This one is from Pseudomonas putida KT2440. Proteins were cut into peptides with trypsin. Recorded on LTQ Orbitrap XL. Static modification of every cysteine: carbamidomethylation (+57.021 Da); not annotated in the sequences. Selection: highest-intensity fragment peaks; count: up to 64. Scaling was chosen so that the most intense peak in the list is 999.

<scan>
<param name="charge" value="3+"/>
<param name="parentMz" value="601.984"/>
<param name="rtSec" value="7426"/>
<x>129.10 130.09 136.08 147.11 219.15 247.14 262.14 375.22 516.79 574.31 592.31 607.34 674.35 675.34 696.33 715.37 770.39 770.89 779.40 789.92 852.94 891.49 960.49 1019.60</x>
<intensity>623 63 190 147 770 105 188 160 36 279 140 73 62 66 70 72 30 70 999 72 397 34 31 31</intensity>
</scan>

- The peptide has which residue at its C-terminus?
  K (lysine).

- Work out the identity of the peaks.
  129.10 [y1-H2O]; 130.09 [y1-NH3]; 147.11 [y1]; 219.15 [a2]; 247.14 [b2]; 262.14 [y2]; 375.22 [y3]; 607.34 [y11++]; 715.37 [b14++]; 770.39 [y15-H2O++]; 770.89 [y15-NH3++]; 779.40 [y15++]; 852.94 [y16++]; 891.49 [y8]

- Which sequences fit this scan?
  VFGATDGHKFVNGVLDK [99%]

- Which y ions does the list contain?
  y1, y2, y3, y8, y11, y15 and y16.